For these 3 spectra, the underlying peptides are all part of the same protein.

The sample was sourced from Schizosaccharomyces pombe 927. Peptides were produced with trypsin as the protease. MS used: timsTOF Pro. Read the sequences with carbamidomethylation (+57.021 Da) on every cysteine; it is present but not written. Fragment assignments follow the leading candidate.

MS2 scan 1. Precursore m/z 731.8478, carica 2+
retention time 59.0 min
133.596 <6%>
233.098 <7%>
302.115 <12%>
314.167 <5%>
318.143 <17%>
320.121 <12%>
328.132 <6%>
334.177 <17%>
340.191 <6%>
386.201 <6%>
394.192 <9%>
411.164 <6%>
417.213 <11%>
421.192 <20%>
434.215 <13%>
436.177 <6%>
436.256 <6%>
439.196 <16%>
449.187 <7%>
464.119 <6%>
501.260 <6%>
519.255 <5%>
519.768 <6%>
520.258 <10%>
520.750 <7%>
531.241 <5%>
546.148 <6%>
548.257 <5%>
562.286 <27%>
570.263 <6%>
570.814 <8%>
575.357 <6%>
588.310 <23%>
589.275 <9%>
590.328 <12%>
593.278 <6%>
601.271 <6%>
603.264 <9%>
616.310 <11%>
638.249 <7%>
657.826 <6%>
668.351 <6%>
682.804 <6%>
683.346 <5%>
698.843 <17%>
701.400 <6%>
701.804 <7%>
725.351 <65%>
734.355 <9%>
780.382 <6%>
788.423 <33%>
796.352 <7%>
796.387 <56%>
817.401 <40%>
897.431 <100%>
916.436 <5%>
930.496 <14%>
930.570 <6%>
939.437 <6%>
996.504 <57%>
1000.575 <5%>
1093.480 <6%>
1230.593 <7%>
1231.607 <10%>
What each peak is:
y5	562.286
y6 +Y	725.351
y7 +A	796.387
y8 +T	897.431
y9 +V	996.504
b2 +MT	233.098
b3-H2O	302.115
b4-H2O	449.187
b5-H2O	548.257
int SFV	334.177
First choice: MTSFVTAYQASEK (99%)

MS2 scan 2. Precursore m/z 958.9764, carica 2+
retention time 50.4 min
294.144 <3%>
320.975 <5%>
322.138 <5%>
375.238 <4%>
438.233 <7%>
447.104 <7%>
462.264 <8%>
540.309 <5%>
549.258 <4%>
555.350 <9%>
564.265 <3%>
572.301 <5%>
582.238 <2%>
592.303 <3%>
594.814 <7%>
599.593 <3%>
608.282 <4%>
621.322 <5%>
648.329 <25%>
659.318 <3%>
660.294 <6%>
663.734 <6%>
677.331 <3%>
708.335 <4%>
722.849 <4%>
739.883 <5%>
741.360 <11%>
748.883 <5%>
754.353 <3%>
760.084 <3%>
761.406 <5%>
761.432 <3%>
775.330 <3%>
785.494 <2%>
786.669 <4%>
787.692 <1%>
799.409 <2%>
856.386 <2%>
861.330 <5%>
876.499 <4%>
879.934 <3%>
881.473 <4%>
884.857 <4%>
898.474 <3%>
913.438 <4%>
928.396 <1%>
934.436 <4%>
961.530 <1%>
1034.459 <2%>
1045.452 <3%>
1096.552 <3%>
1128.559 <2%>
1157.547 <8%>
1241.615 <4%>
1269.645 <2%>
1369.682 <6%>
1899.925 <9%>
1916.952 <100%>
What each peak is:
y3 +TVR	375.238
y4 +S	462.264
y6 +GE	648.329
y7 +I	761.406
y8 +H	898.474
y13^2	748.883
y15^2 +YV	879.934
b3 +TGY	322.138
b5 +VQ	549.258
b6 +Q	677.331
b11	1269.645
y13-H2O^2	739.883
b6-H2O	659.318
b6-NH3	660.294
a3	294.144
a11	1241.615
precursor	1916.952
First choice: TGYVQQQDVHIGESTVR (99%)

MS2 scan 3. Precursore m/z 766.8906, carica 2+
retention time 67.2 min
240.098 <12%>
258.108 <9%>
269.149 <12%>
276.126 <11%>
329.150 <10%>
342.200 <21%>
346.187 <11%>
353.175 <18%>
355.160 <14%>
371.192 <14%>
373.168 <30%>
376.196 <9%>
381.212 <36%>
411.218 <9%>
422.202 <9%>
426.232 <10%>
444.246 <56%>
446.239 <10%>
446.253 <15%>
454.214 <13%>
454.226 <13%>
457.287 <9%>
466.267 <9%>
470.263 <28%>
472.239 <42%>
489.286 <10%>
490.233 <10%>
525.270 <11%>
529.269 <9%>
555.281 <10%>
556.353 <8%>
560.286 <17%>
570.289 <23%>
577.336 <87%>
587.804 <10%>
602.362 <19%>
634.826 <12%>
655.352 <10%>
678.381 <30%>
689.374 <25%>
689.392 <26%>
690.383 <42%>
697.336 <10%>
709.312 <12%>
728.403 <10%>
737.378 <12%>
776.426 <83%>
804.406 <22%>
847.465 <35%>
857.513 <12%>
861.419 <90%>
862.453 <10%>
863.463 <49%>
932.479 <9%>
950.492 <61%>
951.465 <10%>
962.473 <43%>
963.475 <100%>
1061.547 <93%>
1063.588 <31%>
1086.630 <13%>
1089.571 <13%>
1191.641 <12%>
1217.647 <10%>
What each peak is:
y3 +NGR	346.187
y6 +MLV	689.374
y7 +D	804.406
y8 +G	861.419
y9 +T	962.473
y10 +V	1061.547
y12 +GV	1217.647
b4	373.168
b5 +V	472.239
b4-H2O	355.160
b5-H2O	454.226
a5	444.246
First choice: VDTGVVTGDMLVNGR (99%)
Probably co-isolated: VLEQLSGQTPVFSK/2 at m/z 766.92, with b3 342.200, y3 381.212, b4 470.263, y5 577.336, y6 678.381, y8 863.463, y9 950.492, y11 1191.641

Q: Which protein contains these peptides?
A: Brefeldin A resistance protein (bfr1, P41820).